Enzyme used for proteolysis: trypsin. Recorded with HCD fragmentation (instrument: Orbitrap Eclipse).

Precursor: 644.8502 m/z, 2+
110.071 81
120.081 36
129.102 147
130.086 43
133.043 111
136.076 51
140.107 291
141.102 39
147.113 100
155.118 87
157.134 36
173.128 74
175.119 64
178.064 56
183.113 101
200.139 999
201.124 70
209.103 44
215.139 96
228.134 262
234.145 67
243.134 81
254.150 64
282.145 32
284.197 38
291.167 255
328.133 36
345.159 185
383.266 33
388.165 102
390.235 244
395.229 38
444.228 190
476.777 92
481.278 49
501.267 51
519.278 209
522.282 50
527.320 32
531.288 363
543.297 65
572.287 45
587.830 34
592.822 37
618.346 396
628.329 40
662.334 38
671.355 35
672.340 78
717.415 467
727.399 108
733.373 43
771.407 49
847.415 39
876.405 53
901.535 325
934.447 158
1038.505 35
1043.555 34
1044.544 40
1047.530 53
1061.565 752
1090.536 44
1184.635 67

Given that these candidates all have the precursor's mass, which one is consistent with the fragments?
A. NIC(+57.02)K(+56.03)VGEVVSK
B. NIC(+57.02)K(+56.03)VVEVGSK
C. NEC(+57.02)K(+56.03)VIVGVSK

B, which is NIC(+57.02)K(+56.03)VVEVGSK.

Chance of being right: 0.90
Annotated peaks:
m/z 147.113: y1
m/z 234.145: y2
m/z 291.167: y3
m/z 390.235: y4
m/z 519.278: y5
m/z 618.346: y6
m/z 717.415: y7
m/z 901.535: y8
m/z 1061.565: y9
m/z 531.288: y9++
m/z 587.830: y10++
m/z 228.134: b2
m/z 388.165: b3
m/z 572.287: b4
m/z 671.355: b5
m/z 129.102: y1-H2O
m/z 130.086: y1-NH3
m/z 501.267: y5-H2O
m/z 1043.555: y9-H2O
m/z 1044.544: y9-NH3
m/z 522.282: y9-H2O++
m/z 200.139: a2
m/z 284.197: int K(+56.03)V
m/z 345.159: int C(+57.02)K(+56.03)
m/z 383.266: int K(+56.03)VV
m/z 444.228: int C(+57.02)K(+56.03)V
m/z 543.297: int C(+57.02)K(+56.03)VV
m/z 133.043: imm(C(cam))